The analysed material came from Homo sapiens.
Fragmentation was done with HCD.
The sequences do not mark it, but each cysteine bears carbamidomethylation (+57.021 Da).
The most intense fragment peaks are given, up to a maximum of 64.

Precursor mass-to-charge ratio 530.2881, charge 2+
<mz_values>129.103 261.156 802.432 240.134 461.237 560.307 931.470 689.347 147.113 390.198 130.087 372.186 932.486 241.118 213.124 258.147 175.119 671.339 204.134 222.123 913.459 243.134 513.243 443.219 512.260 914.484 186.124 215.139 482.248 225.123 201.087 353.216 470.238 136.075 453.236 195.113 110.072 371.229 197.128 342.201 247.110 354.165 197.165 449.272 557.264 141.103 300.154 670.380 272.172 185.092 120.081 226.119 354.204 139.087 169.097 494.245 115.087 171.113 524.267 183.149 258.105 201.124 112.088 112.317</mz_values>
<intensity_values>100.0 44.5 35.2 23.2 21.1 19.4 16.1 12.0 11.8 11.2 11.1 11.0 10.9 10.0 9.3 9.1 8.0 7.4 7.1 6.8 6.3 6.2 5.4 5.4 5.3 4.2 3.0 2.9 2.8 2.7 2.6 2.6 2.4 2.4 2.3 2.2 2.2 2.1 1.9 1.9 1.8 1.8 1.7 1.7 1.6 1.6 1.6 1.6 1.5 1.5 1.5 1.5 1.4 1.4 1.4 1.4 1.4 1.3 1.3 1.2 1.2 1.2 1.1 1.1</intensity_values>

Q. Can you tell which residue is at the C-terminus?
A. Lysine (K)

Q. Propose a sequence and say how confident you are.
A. KELEVAEGGK (prob. 99%)

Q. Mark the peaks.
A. y1-18 at 129.103, y1-17 at 130.087, y1 at 147.113, internal VA at 171.113, y2-18 at 186.124, internal AE at 201.087, y2 at 204.134, internal EL-28 at 215.139, internal EL-18 at 225.123, b2-18 at 240.134, b2-17 at 241.118, internal EL at 243.134, b2 at 258.147, y3 at 261.156, internal EVA at 300.154, internal LEV at 342.201, b3-18 at 353.216, b3-17 at 354.204, b3 at 371.229, y4-18 at 372.186, y4 at 390.198, y5 at 461.237, y6 at 560.307, b6 at 670.380, y7-18 at 671.339, y7 at 689.347, y8 at 802.432, b9 at 913.459, y9 at 931.470